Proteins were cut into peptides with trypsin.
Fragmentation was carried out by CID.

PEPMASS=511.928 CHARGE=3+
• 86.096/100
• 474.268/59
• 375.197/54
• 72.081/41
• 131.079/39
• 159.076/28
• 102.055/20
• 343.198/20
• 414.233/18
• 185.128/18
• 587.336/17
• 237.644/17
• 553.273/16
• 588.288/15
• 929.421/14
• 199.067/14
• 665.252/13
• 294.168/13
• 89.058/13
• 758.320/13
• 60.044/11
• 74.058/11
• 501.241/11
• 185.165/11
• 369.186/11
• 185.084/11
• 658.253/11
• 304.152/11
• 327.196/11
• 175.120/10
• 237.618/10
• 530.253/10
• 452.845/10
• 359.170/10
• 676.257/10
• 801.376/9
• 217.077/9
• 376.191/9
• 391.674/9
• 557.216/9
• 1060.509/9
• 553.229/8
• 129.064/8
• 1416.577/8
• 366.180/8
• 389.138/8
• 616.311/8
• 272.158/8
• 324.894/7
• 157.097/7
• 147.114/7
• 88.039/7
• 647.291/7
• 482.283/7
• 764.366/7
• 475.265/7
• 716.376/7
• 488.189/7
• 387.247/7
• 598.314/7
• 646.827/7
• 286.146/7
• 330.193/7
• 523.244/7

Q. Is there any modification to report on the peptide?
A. No.

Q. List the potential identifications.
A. SALAATTDSELVAER
Confidence in the match: 0.99
Alternative assignments: n/a

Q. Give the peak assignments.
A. 175.120: y1 +R, 375.197: y3 +AE, 474.268: y4 +V, 159.076: b2 +SA, 272.158: b3 +L, 343.198: b4 +A, 414.233: b5 +A, 1060.509: b11, 286.146: y2-H2O, 501.241: y9-H2O^2, 598.314: b7-H2O, 929.421: b10-H2O, 60.044: a1, 131.079: a2, 185.128: int AL, 72.081: V immonium, 86.096: L/I immonium, 88.039: D immonium, 102.055: E immonium

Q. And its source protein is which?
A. Large ribosomal subunit protein uL4 (rpl4LP, I3R7Q8), residues 113 to 127.

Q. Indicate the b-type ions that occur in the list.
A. b2, b3, b4, b5 and b11.